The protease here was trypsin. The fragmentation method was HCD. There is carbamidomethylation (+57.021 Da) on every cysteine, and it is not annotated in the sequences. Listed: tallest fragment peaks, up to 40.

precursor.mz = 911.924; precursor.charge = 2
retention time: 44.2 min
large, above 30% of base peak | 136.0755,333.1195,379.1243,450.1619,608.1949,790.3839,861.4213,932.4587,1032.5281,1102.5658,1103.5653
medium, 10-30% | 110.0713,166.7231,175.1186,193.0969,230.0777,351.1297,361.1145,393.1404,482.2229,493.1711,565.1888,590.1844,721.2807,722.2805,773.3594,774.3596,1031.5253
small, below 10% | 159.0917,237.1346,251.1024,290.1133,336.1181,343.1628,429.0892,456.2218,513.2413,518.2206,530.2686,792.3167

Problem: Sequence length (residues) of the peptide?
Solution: Number of residues: 18.

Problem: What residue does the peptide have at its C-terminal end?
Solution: Arginine (R)

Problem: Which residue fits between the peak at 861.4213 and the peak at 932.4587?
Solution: The gap is 71.0374, which matches alanine (A), residue mass 71.0371.

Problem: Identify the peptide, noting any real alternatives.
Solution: [Carbamyl]-DGYNDIAVAAPYGGPSGR (99%)

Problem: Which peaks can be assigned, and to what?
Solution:
175.1186: y1
530.2686: y6
790.3839: y8
861.4213: y9
932.4587: y10
1031.5253: y11
1102.5658: y12
379.1243: b3
493.1711: b4
608.1949: b5
721.2807: b6
792.3167: b7
456.2218: y5-NH3
513.2413: y6-NH3
773.3594: y8-NH3
361.1145: b3-H2O
590.1844: b5-H2O
351.1297: a3
230.0777: int ND
343.1628: int NDI
393.1404: int YND
450.1619: int GYND
136.0755: immonium Y
1032.5281: y11 isotope
1103.5653: y12 isotope

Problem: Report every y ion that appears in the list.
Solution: y1, y6, y8, y9, y10, y11 and y12.

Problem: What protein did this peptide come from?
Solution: Integrin alpha-IIb (ITGA2B, P08514), residues 400 to 417.